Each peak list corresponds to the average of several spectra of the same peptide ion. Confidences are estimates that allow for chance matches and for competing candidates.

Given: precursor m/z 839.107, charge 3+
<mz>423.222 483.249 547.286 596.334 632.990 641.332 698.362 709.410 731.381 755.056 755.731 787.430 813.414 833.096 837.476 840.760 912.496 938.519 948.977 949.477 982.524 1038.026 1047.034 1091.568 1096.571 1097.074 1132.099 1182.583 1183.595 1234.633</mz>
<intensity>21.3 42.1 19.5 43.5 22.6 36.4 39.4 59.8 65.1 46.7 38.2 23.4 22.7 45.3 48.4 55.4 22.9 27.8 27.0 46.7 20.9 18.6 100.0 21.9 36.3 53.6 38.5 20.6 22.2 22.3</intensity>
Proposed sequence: NPTAVILQTEDVGDFKPAPVVASF
Conf.: 99%
Modifications: none; Formula: C115H179N27O36; Monoisotopic mass: 2514.3006 Da; Explained intensity: 63%; Backbone bonds with an ion: 12 of 23; Stretches of unproven order: N1-V5, E10-D11, G13-K16, P17-A18, P19-V20, S23-F24
Ion assignments:
y4	423.222
y8	787.430
y12	1234.633
b5	483.249
b6	596.334
b7	709.410
b8	837.476
b9	938.519
b11	1182.583
b18²⁺	948.977
b20²⁺	1047.034
b21²⁺	1096.571
b22²⁺	1132.099
b20-H2O²⁺	1038.026
parent-H2O³⁺	833.096
b18²⁺ 13C	949.477
b21²⁺ 13C	1097.074
b11 13C	1183.595

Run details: Organism(s): Zea mays. The fragmentation method was CID.